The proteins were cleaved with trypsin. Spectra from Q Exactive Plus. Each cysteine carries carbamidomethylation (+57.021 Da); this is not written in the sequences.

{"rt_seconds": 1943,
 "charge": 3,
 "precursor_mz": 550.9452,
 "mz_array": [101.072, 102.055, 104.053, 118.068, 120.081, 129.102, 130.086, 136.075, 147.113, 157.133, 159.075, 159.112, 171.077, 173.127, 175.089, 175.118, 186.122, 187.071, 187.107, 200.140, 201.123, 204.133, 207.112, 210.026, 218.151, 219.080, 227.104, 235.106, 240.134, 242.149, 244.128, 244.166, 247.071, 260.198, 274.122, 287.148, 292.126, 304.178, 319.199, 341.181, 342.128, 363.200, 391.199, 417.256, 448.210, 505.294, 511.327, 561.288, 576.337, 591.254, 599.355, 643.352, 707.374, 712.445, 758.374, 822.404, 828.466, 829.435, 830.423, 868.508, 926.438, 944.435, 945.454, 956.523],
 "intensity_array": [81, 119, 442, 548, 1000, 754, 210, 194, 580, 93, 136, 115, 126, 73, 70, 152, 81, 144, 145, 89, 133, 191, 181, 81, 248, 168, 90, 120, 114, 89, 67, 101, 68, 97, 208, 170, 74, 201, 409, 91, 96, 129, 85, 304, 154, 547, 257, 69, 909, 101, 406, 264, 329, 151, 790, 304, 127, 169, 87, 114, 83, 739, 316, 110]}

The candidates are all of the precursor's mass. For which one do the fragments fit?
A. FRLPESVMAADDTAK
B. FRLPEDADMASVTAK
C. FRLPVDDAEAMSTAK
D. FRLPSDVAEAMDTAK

It's B: FRLPEDADMASVTAK. Matching the b and y ions to the spectrum gives 6 for A, 13 for B, 5 for C and 5 for D.

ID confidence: secure, 99%
Ion assignments: y1 147.113, y2 218.151, y3 319.199, y5 505.294, y6 576.337, y7 707.374, y8 822.404, b2 304.178, b3 417.256, b5 643.352, b6 758.374, b7 829.435, b8 944.435, y1-H2O 129.102, y1-NH3 130.086, y2-H2O 200.140, y2-NH3 201.123, b2-NH3 287.148, b8-H2O 926.438, AS internal 159.075, SV-CO internal 159.112, DA internal 187.071, SV internal 187.107, PE internal 227.104, PED internal 342.128, immonium E 102.055, immonium M 104.053, immonium F 120.081